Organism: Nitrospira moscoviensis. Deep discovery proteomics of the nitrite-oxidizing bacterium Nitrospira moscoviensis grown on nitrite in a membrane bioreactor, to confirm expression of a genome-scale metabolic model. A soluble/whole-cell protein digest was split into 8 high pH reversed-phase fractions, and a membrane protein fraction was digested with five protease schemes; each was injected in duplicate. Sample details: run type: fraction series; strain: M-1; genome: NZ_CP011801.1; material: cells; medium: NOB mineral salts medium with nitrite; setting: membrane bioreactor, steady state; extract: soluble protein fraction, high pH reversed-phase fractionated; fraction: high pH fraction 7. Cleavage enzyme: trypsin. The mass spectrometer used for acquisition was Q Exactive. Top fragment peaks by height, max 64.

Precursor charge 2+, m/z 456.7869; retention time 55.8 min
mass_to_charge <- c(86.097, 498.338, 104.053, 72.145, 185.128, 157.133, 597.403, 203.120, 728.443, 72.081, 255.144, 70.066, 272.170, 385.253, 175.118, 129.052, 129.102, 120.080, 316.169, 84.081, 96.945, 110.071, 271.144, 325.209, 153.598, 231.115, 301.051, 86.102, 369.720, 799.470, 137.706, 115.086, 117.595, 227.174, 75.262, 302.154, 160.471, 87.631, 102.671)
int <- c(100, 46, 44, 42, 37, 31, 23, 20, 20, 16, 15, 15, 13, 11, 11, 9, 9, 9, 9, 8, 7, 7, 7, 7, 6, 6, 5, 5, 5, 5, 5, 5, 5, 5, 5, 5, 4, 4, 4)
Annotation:
70.066: immonium P
72.081: immonium V
86.097: immonium L/I
104.053: immonium M
157.133: a2
175.118: y1
185.128: b2
203.120: internal-MV-28
227.174: internal-IL
231.115: internal-MV
255.144: y2-17
272.170: y2
302.154: internal-AMV
316.169: b3
385.253: y3
498.338: y4
597.403: y5
728.443: y6
799.470: y7
Sequence: LAMVILPR (confidence 0.99)
Theoretical neutral mass: 911.5626 Da
Precursor error: -3.7 ppm
Backbone bonds with an ion: 7 of 7
Organism: Nitrospira moscoviensis
Neutral mass: 911.559 Da
Order taken from the database: none